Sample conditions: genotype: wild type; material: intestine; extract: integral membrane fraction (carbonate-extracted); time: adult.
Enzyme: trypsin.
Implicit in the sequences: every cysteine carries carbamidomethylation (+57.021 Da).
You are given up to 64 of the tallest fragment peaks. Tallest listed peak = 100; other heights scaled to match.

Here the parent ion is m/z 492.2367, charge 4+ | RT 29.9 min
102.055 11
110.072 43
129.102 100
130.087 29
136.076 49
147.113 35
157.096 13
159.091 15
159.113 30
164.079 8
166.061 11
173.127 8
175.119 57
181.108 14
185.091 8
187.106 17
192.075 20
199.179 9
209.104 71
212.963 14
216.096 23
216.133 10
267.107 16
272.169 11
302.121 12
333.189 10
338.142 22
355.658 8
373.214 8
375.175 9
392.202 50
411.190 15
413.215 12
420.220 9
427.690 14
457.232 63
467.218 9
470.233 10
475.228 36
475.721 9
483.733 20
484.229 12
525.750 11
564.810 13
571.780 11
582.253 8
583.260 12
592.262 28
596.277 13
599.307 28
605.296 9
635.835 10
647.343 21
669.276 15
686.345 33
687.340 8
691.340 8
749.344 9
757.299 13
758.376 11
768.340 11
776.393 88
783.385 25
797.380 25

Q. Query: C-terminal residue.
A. Lysine (K)

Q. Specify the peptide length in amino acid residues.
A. 18 amino acid residues.

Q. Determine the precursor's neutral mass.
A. Computed: 1964.918 Da. Method: (m/z − 1.00728) × 4.

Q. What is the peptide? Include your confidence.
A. SKDQHNGSLTDPSSVHEK
Estimated probability: 99%

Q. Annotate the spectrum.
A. 102.06 (imm(E)); 110.07 (imm(H)); 129.10 (y1-H2O); 130.09 (y1-NH3); 147.11 (y1); 216.13 (b2); 355.66 (b6²⁺); 375.18 (b7-H2O²⁺); 392.20 (y7²⁺); 413.22 (y3); 427.69 (b8²⁺); 475.23 (b9-H2O²⁺); 475.72 (b9-NH3²⁺); 484.23 (b9²⁺); 525.75 (b10-H2O²⁺); 583.26 (b11-H2O²⁺); 592.26 (b11²⁺); 596.28 (b5); 599.31 (y5); 686.35 (y6); 749.34 (b7-H2O); 783.39 (y7)

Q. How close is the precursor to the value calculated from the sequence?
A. The deviation from the calculated m/z of 492.2370 is -0.6 ppm.

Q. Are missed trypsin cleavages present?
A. Count: 1. Location: after K2.